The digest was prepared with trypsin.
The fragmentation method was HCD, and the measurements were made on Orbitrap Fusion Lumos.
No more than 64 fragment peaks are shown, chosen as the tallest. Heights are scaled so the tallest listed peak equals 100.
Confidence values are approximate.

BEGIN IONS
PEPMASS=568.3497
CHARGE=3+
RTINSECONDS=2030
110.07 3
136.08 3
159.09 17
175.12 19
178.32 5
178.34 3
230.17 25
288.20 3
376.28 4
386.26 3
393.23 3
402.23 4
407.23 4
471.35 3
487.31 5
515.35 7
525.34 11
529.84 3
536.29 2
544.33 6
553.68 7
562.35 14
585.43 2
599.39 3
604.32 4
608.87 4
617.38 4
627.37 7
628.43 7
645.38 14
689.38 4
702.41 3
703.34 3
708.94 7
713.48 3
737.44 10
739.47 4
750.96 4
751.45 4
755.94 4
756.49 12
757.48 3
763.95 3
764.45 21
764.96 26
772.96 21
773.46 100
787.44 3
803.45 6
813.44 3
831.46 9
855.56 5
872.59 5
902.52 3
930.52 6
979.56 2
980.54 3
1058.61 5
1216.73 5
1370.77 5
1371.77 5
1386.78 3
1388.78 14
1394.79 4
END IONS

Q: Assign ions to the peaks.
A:
m/z 175.12: y1
m/z 872.59: y5
m/z 529.84: y6^2
m/z 1216.73: y8
m/z 608.87: y8^2
m/z 525.34: y9^3
m/z 487.31: b2
m/z 544.33: b3
m/z 645.38: b4
m/z 831.46: b5
m/z 930.52: b6
m/z 515.35: y2-17
m/z 628.43: y3-17
m/z 756.49: y4-17
m/z 855.56: y5-17
m/z 627.37: b4-18
m/z 813.44: b5-18
m/z 407.23: b5-18^2
m/z 617.38: a4
m/z 902.52: a6
m/z 562.35: precursor-18^3
m/z 702.41: K(+229.16)GTW internal
m/z 159.09: W immonium
m/z 230.17: intact tag

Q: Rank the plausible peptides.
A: EK(+229.16)GTWVQLK(+229.16)R, probability 99%